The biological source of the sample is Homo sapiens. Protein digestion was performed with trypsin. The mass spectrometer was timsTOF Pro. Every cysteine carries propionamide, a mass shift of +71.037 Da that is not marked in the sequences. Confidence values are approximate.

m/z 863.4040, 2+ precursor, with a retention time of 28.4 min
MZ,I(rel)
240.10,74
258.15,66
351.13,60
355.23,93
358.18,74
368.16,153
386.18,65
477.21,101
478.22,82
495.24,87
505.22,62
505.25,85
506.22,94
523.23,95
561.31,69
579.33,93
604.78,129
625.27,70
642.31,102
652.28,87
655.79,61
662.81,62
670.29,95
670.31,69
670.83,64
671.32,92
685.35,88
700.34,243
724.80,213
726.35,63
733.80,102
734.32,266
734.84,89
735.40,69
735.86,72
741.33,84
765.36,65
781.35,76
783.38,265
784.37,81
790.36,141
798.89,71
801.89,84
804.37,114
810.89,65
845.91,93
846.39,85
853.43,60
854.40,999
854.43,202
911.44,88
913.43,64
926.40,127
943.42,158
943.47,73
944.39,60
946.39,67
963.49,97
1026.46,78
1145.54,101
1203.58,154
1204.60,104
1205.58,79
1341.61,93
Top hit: EQQHFLQDCHELK [firm]
Mods: only the fixed ones
Formula: C74H112N22O24S
Calculated monoisotopic mass: 1724.7941 Da
Share of listed intensity explained: 49%
Cleavages seen: 10 of 12
Protein: Spectrin beta chain, non-erythrocytic 2 (SPTBN2, O15020)
Organism: Homo sapiens
Neutral mass: 1724.793 Da
Order not fixed by the main ion series: C9-E11
Peak annotations: 700.34 = y5; 943.42 = y7; 1203.58 = y9; 670.83 = y10^2; 734.84 = y11^2; 798.89 = y12^2; 523.23 = b4; 670.29 = b5; 783.38 = b6; 911.44 = b7; 1026.46 = b8; 733.80 = b11^2; 790.36 = b12^2; 926.40 = y7-17; 726.35 = y11-17^2; 240.10 = b2-18; 368.16 = b3-18; 505.22 = b4-18; 652.28 = b5-18; 765.36 = b6-18; 724.80 = b11-18^2; 781.35 = b12-18^2; 854.40 = prec-18^2
Another precursor seems to contribute: LIQSHPESAEDLQEK, charge 2, m/z 862.43; its peaks: 355.23 = b3; 579.33 = b5; 963.49 = b9; 1145.54 = y10